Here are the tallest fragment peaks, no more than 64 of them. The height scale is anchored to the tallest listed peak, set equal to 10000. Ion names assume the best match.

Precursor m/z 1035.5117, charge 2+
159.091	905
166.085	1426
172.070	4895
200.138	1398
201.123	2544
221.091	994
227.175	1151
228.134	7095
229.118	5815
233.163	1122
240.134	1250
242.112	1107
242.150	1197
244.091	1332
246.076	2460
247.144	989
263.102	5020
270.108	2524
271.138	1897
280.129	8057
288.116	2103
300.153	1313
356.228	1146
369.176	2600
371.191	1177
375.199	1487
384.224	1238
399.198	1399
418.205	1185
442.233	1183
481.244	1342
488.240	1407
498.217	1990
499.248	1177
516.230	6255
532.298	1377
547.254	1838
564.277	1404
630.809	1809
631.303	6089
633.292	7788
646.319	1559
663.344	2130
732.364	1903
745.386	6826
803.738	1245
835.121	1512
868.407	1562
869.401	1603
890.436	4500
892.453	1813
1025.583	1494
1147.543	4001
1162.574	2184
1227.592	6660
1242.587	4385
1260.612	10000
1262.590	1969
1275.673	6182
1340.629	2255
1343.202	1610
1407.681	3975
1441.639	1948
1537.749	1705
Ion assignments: 166.085 is y1, 201.123 is a2, 229.118 is b2, 263.102 is y2-NH3, 270.108 is int. EGT-H2O, 271.138 is int. VGN, 280.129 is y2, 288.116 is int. EGT, 300.153 is int. PTT, 369.176 is b4-H2O, 371.191 is int. PTTA, 384.224 is int. VGNL, 399.198 is int. GNLN, 418.205 is int. FVGN, 498.217 is b5-H2O, 516.230 is b5, 547.254 is y5-NH3, 564.277 is y5, 646.319 is y6-NH3, 663.344 is y6, 868.407 is b9-H2O, 1242.587 is b12-H2O, 1260.612 is b12, 1407.681 is b13
Candidates:
  VEGTEPTTAFNLFVGNLNF, 90%
Formula: C95H140N22O30
Theoretical neutral mass: 2069.0106 Da
Precursor mass error: -0.8 ppm
Bonds covered: 7 of 18
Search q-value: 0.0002
Species: Homo sapiens
Termini: one end was not made by the enzyme

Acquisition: Sample species: Homo sapiens. Experimental condition: strain: HCT116; material: cells; treatment: doxorubicin and biotin; dose: doxorubicin 1 µM; biotin 50 µM; time: 24 h; medium: McCoy's 5A with dialyzed FBS; extract: streptavidin enrichment of biotinylated proteins. Proteolysis was carried out with trypsin. Acquired on Q Exactive. Fragment peaks have been charge-reduced to 1+ wherever their charge could be determined.